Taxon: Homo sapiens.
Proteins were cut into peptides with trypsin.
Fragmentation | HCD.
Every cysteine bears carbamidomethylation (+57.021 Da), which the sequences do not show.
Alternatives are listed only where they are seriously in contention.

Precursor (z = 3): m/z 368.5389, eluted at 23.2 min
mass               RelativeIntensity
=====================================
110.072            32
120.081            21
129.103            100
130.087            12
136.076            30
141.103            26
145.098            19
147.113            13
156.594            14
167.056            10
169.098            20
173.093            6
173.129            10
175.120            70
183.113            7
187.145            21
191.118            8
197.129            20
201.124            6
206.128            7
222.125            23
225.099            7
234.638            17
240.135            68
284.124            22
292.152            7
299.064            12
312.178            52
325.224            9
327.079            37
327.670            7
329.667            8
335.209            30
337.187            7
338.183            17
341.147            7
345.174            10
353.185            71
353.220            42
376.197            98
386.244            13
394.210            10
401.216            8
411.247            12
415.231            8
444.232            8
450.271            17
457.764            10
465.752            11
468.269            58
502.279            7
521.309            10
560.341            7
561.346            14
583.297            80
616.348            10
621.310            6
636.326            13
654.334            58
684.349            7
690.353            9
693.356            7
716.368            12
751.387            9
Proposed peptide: (pyro)-QKIPADGVHR (almost certain)
Modifications: cyclisation to pyroglutamate on the N-terminus; Precursor error: +5.9 ppm; Share of listed intensity explained: 57%; From protein: Histone-lysine N-methyltransferase 2A (KMT2A, Q03164); Residues: 1391-1400; Protein's organism: Homo sapiens; Neutral mass: 1102.595 Da; Order not fixed by the main ion series: Q1-K2
Fragment assignments:
110.072	immonium H
141.103	PA-CO internal
156.594	y2 2+
169.098	PA internal
175.120	y1
206.128	y3 2+
222.125	b2-H2O
234.638	y4 2+
240.135	b2
284.124	PAD internal
292.152	y5 2+
312.178	y2
325.224	a3
327.670	y6 2+
335.209	b3-H2O
341.147	PADG internal
353.220	b3
376.197	y7 2+
411.247	y3
450.271	b4
468.269	y4
521.309	b5
583.297	y5
654.334	y6
693.356	b7
751.387	y7